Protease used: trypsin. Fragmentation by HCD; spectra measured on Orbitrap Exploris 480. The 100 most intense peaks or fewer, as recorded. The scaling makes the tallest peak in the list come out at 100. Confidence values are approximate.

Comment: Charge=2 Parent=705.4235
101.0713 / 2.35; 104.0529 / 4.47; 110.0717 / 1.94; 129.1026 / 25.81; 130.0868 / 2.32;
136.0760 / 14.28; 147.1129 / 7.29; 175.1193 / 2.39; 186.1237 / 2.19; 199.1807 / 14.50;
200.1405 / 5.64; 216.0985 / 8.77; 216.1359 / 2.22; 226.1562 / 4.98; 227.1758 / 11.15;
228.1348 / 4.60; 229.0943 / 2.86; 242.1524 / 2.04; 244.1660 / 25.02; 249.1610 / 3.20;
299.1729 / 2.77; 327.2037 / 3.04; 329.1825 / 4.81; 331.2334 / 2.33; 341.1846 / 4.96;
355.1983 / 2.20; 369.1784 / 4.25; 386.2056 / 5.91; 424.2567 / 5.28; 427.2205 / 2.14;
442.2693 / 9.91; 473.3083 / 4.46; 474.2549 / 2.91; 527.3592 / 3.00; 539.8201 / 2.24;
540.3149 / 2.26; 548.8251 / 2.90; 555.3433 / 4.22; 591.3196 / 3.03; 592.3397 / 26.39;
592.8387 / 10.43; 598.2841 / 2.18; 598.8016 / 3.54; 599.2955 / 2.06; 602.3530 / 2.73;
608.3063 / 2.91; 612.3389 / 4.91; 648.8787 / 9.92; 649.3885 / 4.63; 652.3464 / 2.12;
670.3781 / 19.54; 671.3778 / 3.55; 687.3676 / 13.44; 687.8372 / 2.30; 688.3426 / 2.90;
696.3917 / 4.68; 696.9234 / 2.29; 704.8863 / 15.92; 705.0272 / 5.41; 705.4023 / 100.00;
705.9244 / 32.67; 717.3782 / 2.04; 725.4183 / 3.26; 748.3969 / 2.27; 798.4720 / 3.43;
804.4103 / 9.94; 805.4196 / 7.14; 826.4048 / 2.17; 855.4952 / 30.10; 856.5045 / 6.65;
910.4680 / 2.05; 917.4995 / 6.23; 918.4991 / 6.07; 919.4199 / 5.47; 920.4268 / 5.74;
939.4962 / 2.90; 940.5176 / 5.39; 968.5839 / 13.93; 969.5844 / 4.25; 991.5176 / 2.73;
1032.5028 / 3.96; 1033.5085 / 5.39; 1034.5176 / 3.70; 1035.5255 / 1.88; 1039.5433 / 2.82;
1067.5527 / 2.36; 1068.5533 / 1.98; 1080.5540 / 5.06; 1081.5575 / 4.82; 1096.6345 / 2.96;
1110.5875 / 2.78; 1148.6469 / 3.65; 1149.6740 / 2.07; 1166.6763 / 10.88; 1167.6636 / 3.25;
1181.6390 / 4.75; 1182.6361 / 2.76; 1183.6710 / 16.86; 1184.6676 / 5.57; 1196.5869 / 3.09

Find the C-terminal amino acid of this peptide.
It is lysine (K).

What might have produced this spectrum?
ILSQIGKPVTEPK
Match confidence: 0.99

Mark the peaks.
m/z 101.0713: imm Q
m/z 129.1026: y1-H2O
m/z 130.0868: y1-NH3
m/z 147.1129: y1
m/z 186.1237: int GK
m/z 199.1807: a2
m/z 216.0985: int SQ
m/z 226.1562: y2-H2O
m/z 227.1758: b2
m/z 242.1524: int QI
m/z 244.1660: y2
m/z 299.1729: int QIG
m/z 329.1825: int LSQ
m/z 355.1983: y3-H2O
m/z 386.2056: int SQIG
m/z 424.2567: b4-H2O
m/z 427.2205: int PVTE
m/z 442.2693: b4
m/z 474.2549: y4
m/z 527.3592: a5
m/z 539.8201: y10-H2O²⁺
m/z 540.3149: y10-NH3²⁺
m/z 548.8251: y10²⁺
m/z 555.3433: b5
m/z 592.3397: y11²⁺
m/z 592.8387: y11²⁺ isotope
m/z 648.8787: y12²⁺
m/z 670.3781: y6
m/z 671.3778: y6 isotope
m/z 696.9234: prec-NH3²⁺
m/z 798.4720: y7
m/z 855.4952: y8
m/z 856.5045: y8 isotope
m/z 968.5839: y9
m/z 969.5844: y9 isotope
m/z 1096.6345: y10
m/z 1148.6469: b11-H2O
m/z 1149.6740: b11-NH3
m/z 1166.6763: b11
m/z 1183.6710: y11
m/z 1184.6676: y11 isotope

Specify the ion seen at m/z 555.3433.
m/z 555.3433 is b5: the first 5 residues (ILSQI), charge 1+.

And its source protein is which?
S-adenosylmethionine synthase (mat, P0CW63, Methanococcus maripaludis), residues 346 to 358.

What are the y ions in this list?
y1, y2, y4, y6, y7, y8, y9, y10, y11 and y12.

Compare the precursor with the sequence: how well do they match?
The expected m/z is 705.4218, making the error +2.5 ppm.